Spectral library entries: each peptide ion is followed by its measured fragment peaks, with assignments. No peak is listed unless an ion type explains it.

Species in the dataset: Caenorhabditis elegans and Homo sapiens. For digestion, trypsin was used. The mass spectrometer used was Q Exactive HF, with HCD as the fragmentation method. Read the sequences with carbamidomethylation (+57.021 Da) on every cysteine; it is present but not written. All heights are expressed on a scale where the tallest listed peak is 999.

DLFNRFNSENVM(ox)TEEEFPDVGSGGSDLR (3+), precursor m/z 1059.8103
m=288.203;h=999 y2+
m=748.359;h=866 y8+
m=1336.628;h=657 b11+
m=847.429;h=624 y9+
m=1206.575;h=533 y12+
m=1237.559;h=380 b10+
m=1123.519;h=322 b9+
m=530.258;h=311 y11++
m=1308.632;h=278 a11+
m=962.455;h=265 y10+
m=907.443;h=249 b7+
m=1483.663;h=235 b12+
m=1335.621;h=234 y13+
m=1464.656;h=216 y14+
m=604.304;h=205 y6+
m=691.338;h=166 y7+
m=249.091;h=161 internal M(ox)T
m=646.330;h=152 b5+
m=259.092;h=143 internal EE
m=603.791;h=124 y12++
m=668.818;h=122 b11++
m=1694.749;h=118 y16+
m=793.404;h=114 b6+
m=241.082;h=113 internal EE-H2O
m=994.475;h=111 b8+
m=312.155;h=107 internal PDV
m=1041.498;h=106 y11-H2O+
m=229.118;h=101 b2+
m=507.175;h=90 internal M(ox)TEE
m=1593.717;h=89 y15+
m=1907.845;h=86 b16-CH4SO+
Estimated probability: 0.99

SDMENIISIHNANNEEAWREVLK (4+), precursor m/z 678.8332
m=855.423;h=999 y14++
m=955.483;h=994 y16++
m=203.066;h=758 b2+
m=1012.023;h=731 y17++
m=200.140;h=652 internal NI-CO
m=244.093;h=569 internal EN
m=261.091;h=490 internal ME
m=786.892;h=488 y13++
m=570.618;h=480 y14+++
m=375.133;h=447 internal MEN
m=228.134;h=335 internal NI
m=233.095;h=316 internal ME-CO
m=675.017;h=282 y17+++
m=260.196;h=277 y2+
m=637.324;h=265 y10++
m=1572.787;h=260 y13+
m=357.175;h=251 internal ENI
m=226.083;h=249 internal EN-H2O
m=901.528;h=247 y7+
m=1030.567;h=230 y8+
m=846.909;h=216 y14-NH3++
m=334.107;h=213 b3+
m=1003.509;h=211 y17-NH3++
m=1458.736;h=206 y12+
m=451.267;h=205 y7++
m=911.965;h=185 y15++
m=316.096;h=180 b3-H2O+
m=946.972;h=178 y16-NH3++
m=252.109;h=175 internal HN
m=338.183;h=165 internal SIH
m=201.124;h=148 internal IS
m=830.485;h=140 y6+
m=339.167;h=136 internal ENI-H2O
Estimated probability: 0.99